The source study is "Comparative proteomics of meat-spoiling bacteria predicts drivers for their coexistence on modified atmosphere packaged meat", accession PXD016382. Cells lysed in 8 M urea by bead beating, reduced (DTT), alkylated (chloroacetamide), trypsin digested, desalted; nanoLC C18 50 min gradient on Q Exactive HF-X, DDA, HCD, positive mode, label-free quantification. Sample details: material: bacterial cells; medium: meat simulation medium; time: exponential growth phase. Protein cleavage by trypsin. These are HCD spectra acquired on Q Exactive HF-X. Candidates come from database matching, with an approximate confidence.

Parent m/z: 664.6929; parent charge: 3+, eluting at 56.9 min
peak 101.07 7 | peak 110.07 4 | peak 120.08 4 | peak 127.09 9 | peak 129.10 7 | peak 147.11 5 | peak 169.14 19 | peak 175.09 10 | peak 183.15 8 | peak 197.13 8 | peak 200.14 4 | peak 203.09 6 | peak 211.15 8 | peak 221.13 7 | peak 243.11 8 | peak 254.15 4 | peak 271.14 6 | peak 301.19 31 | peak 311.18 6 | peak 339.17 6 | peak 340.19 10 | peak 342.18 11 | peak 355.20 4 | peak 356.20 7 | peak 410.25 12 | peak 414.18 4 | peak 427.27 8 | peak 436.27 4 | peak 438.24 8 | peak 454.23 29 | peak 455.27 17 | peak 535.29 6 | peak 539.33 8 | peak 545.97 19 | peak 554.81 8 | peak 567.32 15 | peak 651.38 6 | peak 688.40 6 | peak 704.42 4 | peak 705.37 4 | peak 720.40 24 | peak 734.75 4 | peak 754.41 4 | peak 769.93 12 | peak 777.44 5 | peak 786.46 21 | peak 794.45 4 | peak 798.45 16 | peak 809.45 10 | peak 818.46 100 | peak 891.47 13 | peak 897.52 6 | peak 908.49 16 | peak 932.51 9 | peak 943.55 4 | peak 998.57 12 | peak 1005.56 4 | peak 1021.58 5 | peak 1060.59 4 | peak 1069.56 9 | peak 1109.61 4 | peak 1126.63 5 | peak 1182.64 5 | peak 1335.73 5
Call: ENIPVGTVIHNIEM[Oxidation]KPGK - 0.90
Precursor error: +2.9 ppm
Intensity explained: 46%
Backbone bonds with an ion: 10 of 17
Stretches of unproven order: E1-I3, G6-V8, E13-K15, P16-G17
Ion assignments:
y1: 147.11
y3: 301.19
y6: 705.37
y7: 818.46
y8: 932.51
y9: 1069.56
y9++: 535.29
y10: 1182.64
y13++: 720.40
y14++: 769.93
y15+++: 545.97
b4: 454.23
b10: 1060.59
y1-H2O: 129.10
y9-CH4SO: 1005.56
y13-CH4SO++: 688.40
y15-H2O++: 809.45
b3-H2O: 339.17
int. PVG: 254.15
int. PVGT: 355.20
immonium H: 110.07